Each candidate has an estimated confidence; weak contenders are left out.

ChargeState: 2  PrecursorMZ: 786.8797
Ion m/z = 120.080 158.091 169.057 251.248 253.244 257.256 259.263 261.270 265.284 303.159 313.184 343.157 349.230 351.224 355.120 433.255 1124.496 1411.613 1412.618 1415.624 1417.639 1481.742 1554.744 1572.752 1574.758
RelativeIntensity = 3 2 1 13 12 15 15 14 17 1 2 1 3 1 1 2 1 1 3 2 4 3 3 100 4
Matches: {"[+304.2071]-GSPFGQSC[+57.0215]C[+57.0215]LR": 0.60}
Interpreted peaks:
imm F 120.08
y1-NH3+ 158.09
y9+ 1124.50
prec+ 1572.75

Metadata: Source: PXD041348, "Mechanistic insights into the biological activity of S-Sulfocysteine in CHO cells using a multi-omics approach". Material from Cricetulus griseus was analysed. Digestion: trypsin. Spectrometer: timsTOF Pro.